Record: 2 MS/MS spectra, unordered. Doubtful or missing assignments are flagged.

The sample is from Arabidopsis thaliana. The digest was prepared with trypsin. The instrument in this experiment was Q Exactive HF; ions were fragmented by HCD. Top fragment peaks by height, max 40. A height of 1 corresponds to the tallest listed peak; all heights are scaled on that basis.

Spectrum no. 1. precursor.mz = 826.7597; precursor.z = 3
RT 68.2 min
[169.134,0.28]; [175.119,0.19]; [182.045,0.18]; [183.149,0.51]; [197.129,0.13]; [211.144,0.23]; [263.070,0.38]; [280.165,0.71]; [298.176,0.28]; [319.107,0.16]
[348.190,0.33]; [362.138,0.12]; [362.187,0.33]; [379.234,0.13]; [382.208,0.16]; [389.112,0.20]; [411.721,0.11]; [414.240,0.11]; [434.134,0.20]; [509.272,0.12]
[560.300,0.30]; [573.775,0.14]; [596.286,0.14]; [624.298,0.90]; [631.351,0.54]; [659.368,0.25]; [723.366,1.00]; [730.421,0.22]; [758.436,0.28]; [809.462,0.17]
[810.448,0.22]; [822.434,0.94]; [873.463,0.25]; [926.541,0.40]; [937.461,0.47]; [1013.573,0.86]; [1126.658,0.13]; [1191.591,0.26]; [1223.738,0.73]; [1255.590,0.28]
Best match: [TMTpro]-GM[Oxidation]DVVDM[Oxidation]GNPLSVPVGGATLGR
Certainty: confident
Next best: none in contention
Calculated mass: 2477.2579 Da
Residues whose order the peaks leave open: G1-M2, M7-P10, G16-G21
Peak assignments:
* 169.134 = VP-CO internal
* 175.119 = y(1)
* 183.149 = PL-CO internal
* 197.129 = VP internal
* 211.144 = PL internal
* 263.070 = M[Oxidation]D internal
* 280.165 = PLS-H2O internal
* 298.176 = PLS internal
* 319.107 = M[Oxidation]GN internal
* 362.138 = M[Oxidation]DV internal
* 382.208 = GNPL internal
* 414.240 = y(9)++
* 434.134 = DM[Oxidation]GN internal
* 509.272 = b(2)
* 560.300 = b(3)-CH4SO
* 624.298 = b(3)
* 631.351 = y(7)
* 659.368 = b(4)-CH4SO
* 723.366 = b(4)
* 730.421 = y(8)
* 758.436 = b(5)-CH4SO
* 809.462 = y(9)-H2O
* 810.448 = y(9)-NH3
* 822.434 = b(5)
* 873.463 = b(6)-CH4SO
* 926.541 = y(10)
* 937.461 = b(6)
* 1013.573 = y(11)
* 1126.658 = y(12)

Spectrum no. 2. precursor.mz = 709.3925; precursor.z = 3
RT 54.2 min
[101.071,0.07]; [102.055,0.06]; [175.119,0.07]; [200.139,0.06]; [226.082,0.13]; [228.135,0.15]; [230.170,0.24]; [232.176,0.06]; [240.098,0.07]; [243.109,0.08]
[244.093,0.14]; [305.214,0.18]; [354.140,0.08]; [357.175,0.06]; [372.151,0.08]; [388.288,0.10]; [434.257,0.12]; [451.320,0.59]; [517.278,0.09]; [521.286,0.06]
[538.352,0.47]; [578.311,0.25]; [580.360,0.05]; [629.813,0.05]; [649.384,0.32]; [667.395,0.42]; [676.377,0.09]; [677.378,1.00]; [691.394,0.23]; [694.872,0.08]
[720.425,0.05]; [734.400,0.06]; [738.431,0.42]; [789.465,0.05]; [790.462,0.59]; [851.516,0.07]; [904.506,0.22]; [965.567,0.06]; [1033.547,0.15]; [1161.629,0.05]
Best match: [TMTpro]-ESGVINEQNLAESK[TMTpro]
Certainty: possible
Next best: [TMTpro]-ESGVINEQNIAESK[TMTpro] [unlikely]
Peak assignments (top candidate):
* 101.071 = immonium Q
* 102.055 = immonium E
* 200.139 = IN-CO internal
* 226.082 = NE-H2O internal
* 228.135 = IN internal
* 243.109 = QN internal
* 244.093 = NE internal
* 305.214 = whole tag
* 354.140 = NEQ-H2O internal
* 357.175 = INE internal
* 372.151 = NEQ internal
* 434.257 = b(1)
* 451.320 = y(1)
* 521.286 = b(2)
* 538.352 = y(2)
* 578.311 = b(3)
* 649.384 = y(3)-H2O
* 667.395 = y(3)
* 677.378 = b(4)
* 720.425 = y(4)-H2O
* 738.431 = y(4)
* 790.462 = b(5)
* 851.516 = y(5)
* 904.506 = b(6)
* 965.567 = y(6)
* 1033.547 = b(7)